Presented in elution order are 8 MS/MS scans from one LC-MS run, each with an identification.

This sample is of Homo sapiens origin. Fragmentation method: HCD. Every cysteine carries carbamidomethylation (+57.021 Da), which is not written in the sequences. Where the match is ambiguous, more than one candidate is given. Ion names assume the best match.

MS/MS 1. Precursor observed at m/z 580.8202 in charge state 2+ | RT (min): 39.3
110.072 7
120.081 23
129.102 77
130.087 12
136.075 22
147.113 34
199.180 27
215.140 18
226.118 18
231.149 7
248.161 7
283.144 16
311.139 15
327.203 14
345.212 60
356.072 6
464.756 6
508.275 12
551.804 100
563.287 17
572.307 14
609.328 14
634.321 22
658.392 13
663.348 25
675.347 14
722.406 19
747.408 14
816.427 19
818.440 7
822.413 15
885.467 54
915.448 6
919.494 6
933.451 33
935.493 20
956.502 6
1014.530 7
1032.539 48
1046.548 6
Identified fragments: 147.11 [y1 +K] | 248.16 [y2 +T] | 345.21 [y3 +P] | 508.28 [y4 +Y] | 609.33 [y5 +T] | 722.41 [y6 +L] | 885.47 [y7 +Y] | 1032.54 [y8 +F] | 816.43 [b6] | 1014.53 [b8 +PT] | 129.10 [y1-H2O] | 130.09 [y1-NH3] | 327.20 [y3-H2O] | 572.31 [precursor-NH3^2] | 215.14 [int(LT)] | 283.14 [int(FY-CO)] | 311.14 [int(FY)] | 120.08 [immonium F] | 136.08 [immonium Y]
Sequence: KFYLTYPTK
Probability: 99%
Lower-ranked matches: -
PTMs: none | Molecular formula: C58H85N11O14 | Protein match: BTB/POZ domain-containing protein KCTD14 (KCTD14, Q9BQ13) | Observed mass: 1159.626 Da | Order not fixed by the main ion series: none

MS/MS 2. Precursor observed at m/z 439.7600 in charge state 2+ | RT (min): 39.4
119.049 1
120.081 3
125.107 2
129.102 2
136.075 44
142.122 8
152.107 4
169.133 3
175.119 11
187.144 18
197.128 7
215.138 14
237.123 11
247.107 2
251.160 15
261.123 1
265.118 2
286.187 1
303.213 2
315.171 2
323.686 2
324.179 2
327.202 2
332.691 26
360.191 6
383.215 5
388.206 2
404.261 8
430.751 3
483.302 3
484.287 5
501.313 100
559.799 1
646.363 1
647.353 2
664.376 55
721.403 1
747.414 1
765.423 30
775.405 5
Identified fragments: 175.12 [y1 +R] | 303.21 [y2 +K] | 404.26 [y3 +T] | 501.31 [y4 +P] | 251.16 [y4^2] | 664.38 [y5 +Y] | 332.69 [y5^2] | 765.42 [y6 +T] | 383.22 [y6^2] | 215.14 [b2 +LT] | 286.19 [y2-NH3] | 483.30 [y4-H2O] | 484.29 [y4-NH3] | 646.36 [y5-H2O] | 647.35 [y5-NH3] | 323.69 [y5-H2O^2] | 324.18 [y5-NH3^2] | 747.41 [y6-H2O] | 197.13 [b2-H2O] | 360.19 [b3-H2O] | 187.14 [a2] | 430.75 [precursor-H2O^2] | 237.12 [int(TY-CO)] | 247.11 [int(TY-H2O)] | 261.12 [int(YP)] | 265.12 [int(TY)] | 327.20 [int(PTK)] | 136.08 [immonium Y]
Sequence: LTYPTKR
Probability: 90%
Lower-ranked matches: -
PTMs: none | Molecular formula: C40H67N11O11 | Protein match: BTB/POZ domain-containing protein KCTD14 (KCTD14, Q9BQ13) | Observed mass: 877.505 Da | Order not fixed by the main ion series: none

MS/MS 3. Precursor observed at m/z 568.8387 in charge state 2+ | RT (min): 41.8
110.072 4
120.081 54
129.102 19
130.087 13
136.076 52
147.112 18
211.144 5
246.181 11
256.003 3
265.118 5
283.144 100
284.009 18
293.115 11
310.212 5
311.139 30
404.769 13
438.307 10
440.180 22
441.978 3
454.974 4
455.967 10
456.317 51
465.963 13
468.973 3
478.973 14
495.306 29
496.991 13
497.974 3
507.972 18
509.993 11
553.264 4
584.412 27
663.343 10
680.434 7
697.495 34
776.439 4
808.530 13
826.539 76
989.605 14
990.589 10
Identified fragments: 147.11 [y1 +K] | 246.18 [y2 +V] | 456.32 [y4 +PL] | 584.41 [y5 +K] | 697.50 [y6 +I] | 826.54 [y7 +E] | 989.61 [y8 +Y] | 495.31 [y8^2] | 311.14 [b2 +FY] | 440.18 [b3 +E] | 553.26 [b4 +I] | 129.10 [y1-H2O] | 130.09 [y1-NH3] | 438.31 [y4-H2O] | 808.53 [y7-H2O] | 404.77 [y7-H2O^2] | 663.34 [b5-H2O] | 283.14 [a2] | 211.14 [int(PL)] | 265.12 [int(YE-CO)] | 293.12 [int(YE)] | 310.21 [int(PLV)] | 120.08 [immonium F] | 136.08 [immonium Y]
Sequence: FYEIKPLVK
Probability: 99%
Lower-ranked matches: -
PTMs: none | Molecular formula: C57H89N11O13 | Protein match: BTB/POZ domain-containing protein KCTD14 (KCTD14, Q9BQ13) | Observed mass: 1135.663 Da | Order not fixed by the main ion series: P6-L7

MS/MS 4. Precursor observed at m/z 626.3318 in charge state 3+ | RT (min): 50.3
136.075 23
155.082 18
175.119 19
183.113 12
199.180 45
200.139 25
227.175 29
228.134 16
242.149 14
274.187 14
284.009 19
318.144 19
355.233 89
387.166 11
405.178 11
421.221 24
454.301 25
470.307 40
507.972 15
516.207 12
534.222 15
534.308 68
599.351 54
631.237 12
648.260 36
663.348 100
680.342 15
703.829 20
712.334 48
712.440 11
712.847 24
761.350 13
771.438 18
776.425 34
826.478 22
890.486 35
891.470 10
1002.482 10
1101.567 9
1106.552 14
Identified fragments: 175.12 [y1 +R] | 274.19 [y2 +V] | 421.22 [y3 +M(+15.99)] | 534.31 [y4 +L] | 663.35 [y5 +E] | 776.43 [y6 +L] | 890.49 [y7 +N] | 1106.55 [y9 +SE] | 712.33 [y12^2 +PGY] | 227.18 [b2 +LL] | 355.23 [b3 +Q] | 454.30 [b4 +V] | 771.44 [b7 +PGY] | 1101.57 [b10 +SEN] | 470.31 [y4-CH4SO] | 599.35 [y5-CH4SO] | 826.48 [y7-CH4SO] | 1002.48 [y8-NH3] | 703.83 [y12-NH3^2] | 199.18 [a2] | 155.08 [int(PG)] | 200.14 [int(QV-CO)] | 228.13 [int(QV)] | 242.15 [int(LQ)] | 318.14 [int(PGY)] | 405.18 [int(PGYS)] | 534.22 [int(PGYSE)] | 648.26 [int(PGYSEN)] | 136.08 [immonium Y]
Sequence: LLQVPGYSENLELM(+15.99)VR
Probability: 99%
Lower-ranked matches: -
PTMs: oxidation on M14 | Molecular formula: C83H137N21O26S | Protein match: BTB/POZ domain-containing protein KCTD14 (KCTD14, Q9BQ13) | Observed mass: 1875.974 Da | Order not fixed by the main ion series: P5-Y7, S8-E9

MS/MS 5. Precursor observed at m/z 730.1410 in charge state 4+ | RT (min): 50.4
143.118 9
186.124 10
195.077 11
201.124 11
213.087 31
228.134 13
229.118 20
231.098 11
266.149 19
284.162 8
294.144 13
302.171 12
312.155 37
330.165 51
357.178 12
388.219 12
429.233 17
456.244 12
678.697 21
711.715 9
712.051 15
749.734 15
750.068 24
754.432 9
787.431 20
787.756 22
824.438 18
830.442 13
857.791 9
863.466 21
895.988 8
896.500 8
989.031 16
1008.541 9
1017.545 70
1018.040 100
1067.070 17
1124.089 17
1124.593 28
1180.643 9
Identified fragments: 388.22 [y4] | 989.03 [y18^2] | 1017.55 [y19^2 +G] | 678.70 [y19^3] | 1067.07 [y20^2 +V] | 711.72 [y20^3] | 1124.09 [y21^2 +N] | 749.73 [y21^3] | 1180.64 [y22^2 +L] | 787.43 [y22^3] | 830.44 [y23^3 +E] | 863.47 [y24^3 +V] | 231.10 [b2 +(+42.01)-ST] | 330.17 [b3 +V] | 429.23 [b4 +V] | 1008.54 [y19-H2O^2] | 213.09 [b2-H2O] | 312.16 [b3-H2O] | 302.17 [a3] | 201.12 [int(TV)] | 228.13 [int(LN)] | 229.12 [int(VE)] | 357.18 [int(ELN)] | 456.24 [int(VELN)] | 712.05 [y20^3 13C] | 750.07 [y21^3 13C] | 1018.04 [y19^2 13C] | 1124.59 [y21^2 13C]
Sequence: (+42.01)-STVVELNVGGEFHTTTLGTLRKFPGSK
Probability: 90%
Lower-ranked matches: -
PTMs: acetylation on the N-terminus | Molecular formula: C130H209N35O41 | Protein match: BTB/POZ domain-containing protein KCTD14 (KCTD14, Q9BQ13) | Observed mass: 2916.535 Da | Order not fixed by the main ion series: S1-T2, G10-F23, P24-K27

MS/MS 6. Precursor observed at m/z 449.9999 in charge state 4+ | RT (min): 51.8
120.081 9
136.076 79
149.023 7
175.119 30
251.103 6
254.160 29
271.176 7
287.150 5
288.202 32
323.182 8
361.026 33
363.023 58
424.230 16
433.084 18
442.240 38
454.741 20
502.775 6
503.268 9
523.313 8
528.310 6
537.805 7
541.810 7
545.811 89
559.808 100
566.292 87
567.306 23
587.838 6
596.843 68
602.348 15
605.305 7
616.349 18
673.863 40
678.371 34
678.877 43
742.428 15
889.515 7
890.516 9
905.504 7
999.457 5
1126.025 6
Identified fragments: 175.12 [y1 +R] | 288.20 [y2 +L] | 566.29 [y4 +DY] | 889.52 [y7 +PIL] | 523.31 [y8^2 +R] | 596.84 [y9^2 +F] | 678.37 [y10^2 +Y] | 254.16 [b2 +RP] | 442.24 [b4 +ST] | 605.31 [b5 +Y] | 454.74 [b7^2 +FR] | 503.27 [b8^2 +P] | 559.81 [b9^2 +I] | 616.35 [b10^2 +L] | 673.86 [b11^2 +D] | 271.18 [y2-NH3] | 587.84 [y9-H2O^2] | 323.18 [b3-H2O] | 424.23 [b4-H2O] | 120.08 [immonium F] | 136.08 [immonium Y] | 678.88 [y10^2 13C]
Sequence: RPSTYFRPILDYLR
Probability: 99%
Lower-ranked matches: -
PTMs: none | Molecular formula: C84H129N23O21 | Protein match: BTB/POZ domain-containing protein KCTD14 (KCTD14, Q9BQ13) | Observed mass: 1795.970 Da | Order not fixed by the main ion series: R1-P2, S3-T4

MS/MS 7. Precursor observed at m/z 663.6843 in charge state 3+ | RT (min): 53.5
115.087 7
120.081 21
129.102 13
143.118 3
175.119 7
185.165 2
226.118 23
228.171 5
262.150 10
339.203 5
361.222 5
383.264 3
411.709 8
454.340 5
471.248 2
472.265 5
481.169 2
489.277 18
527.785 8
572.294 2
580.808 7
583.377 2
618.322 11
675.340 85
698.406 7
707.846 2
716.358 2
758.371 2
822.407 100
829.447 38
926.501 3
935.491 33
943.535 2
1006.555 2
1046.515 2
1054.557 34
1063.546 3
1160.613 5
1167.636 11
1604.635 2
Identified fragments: 175.12 [y1 +R] | 262.15 [y2 +S] | 361.22 [y3 +V] | 489.28 [y4 +Q] | 618.32 [y5 +E] | 675.34 [y6 +G] | 822.41 [y7 +F] | 411.71 [y7^2] | 935.49 [y8 +I] | 1063.55 [y9 +Q] | 1160.61 [y10 +P] | 580.81 [y10^2] | 228.17 [b2 +VK] | 454.34 [b4 +LL] | 583.38 [b5 +E] | 698.41 [b6 +D] | 829.45 [b7 +M] | 926.50 [b8 +P] | 1054.56 [b9 +Q] | 527.79 [b9^2] | 1167.64 [b10 +I] | 1046.52 [y9-NH3] | 572.29 [y10-NH3^2] | 226.12 [int(PQ)] | 339.20 [int(PQI)] | 120.08 [immonium F]
Sequence: VKLLEDMPQIFGEQVSR
Probability: 98%
Lower-ranked matches: -
PTMs: none | Molecular formula: C88H145N23O27S | Protein match: BTB/POZ domain-containing protein KCTD14 (KCTD14, Q9BQ13) | Observed mass: 1988.031 Da | Order not fixed by the main ion series: V1-K2

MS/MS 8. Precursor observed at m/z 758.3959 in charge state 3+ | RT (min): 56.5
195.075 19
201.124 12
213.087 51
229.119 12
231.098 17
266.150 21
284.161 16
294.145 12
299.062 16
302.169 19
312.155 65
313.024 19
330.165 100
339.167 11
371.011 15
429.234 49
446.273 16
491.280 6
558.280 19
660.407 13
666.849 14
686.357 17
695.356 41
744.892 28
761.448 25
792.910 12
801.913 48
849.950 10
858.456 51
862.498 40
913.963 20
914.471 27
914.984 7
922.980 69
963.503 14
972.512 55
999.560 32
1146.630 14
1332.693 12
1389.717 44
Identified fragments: 446.27 [y4] | 660.41 [y6 +TL] | 761.45 [y7 +T] | 862.50 [y8 +T] | 999.56 [y9 +H] | 1146.63 [y10 +F] | 1332.69 [y12 +GE] | 666.85 [y12^2] | 1389.72 [y13 +G] | 695.36 [y13^2] | 744.89 [y14^2 +V] | 801.91 [y15^2 +N] | 858.46 [y16^2 +L] | 922.98 [y17^2 +E] | 972.51 [y18^2 +V] | 231.10 [b2 +(+42.01)-ST] | 330.17 [b3 +V] | 429.23 [b4 +V] | 558.28 [b5 +E] | 914.47 [b17^2] | 491.28 [y9-H2O^2] | 686.36 [y13-H2O^2] | 792.91 [y15-H2O^2] | 849.95 [y16-NH3^2] | 913.96 [y17-H2O^2] | 963.50 [y18-H2O^2] | 213.09 [b2-H2O] | 312.16 [b3-H2O] | 302.17 [a3] | 201.12 [int(TV)] | 229.12 [int(VE)]
Sequence: (+42.01)-STVVELNVGGEFHTTTLGTLR
Probability: 99%
Lower-ranked matches: -
PTMs: acetylation on the N-terminus | Molecular formula: C99H161N27O34 | Protein match: BTB/POZ domain-containing protein KCTD14 (KCTD14, Q9BQ13) | Observed mass: 2272.166 Da | Order not fixed by the main ion series: S1-T2, G10-E11, T16-L17, G18-R21